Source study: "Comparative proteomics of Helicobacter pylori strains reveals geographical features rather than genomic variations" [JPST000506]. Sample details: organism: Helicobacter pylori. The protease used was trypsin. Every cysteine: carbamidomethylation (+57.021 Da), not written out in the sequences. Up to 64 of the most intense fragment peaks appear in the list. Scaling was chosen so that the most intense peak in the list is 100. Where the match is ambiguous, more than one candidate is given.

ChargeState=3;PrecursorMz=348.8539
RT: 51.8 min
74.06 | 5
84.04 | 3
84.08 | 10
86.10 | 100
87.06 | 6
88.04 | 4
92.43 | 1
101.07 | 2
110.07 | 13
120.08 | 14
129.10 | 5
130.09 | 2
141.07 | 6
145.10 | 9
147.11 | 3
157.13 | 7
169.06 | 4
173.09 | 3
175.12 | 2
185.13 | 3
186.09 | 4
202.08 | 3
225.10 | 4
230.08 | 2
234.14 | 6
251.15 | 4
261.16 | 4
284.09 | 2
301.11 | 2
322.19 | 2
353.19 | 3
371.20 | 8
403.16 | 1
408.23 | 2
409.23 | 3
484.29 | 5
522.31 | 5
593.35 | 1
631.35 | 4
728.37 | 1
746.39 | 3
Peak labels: y1 (147.11), y1^2+ (74.06), y2 (234.14), y3 (371.20), y4 (484.29), y5 (631.35), y6 (746.39), b2 (185.13), y1-18 (129.10), y1-17 (130.09), y3-18 (353.19), y6-18 (728.37), a2 (157.13), internal-AN (186.09), internal-ND-28 (202.08), internal-HS (225.10), internal-ND (230.08), internal-IH (251.15), internal-AND (301.11), immonium K-17 (84.08), immonium L/I (86.10), immonium N (87.06), immonium D (88.04), immonium H (110.07), immonium F (120.08)
Likeliest peptide: IANDFIHSK 99%
PTMs: none | Elemental formula: C47H73N13O14 | Calculated monoisotopic mass: 1043.5400 Da | Intensity explained: 82% | Precursor neutral mass: 1043.540 Da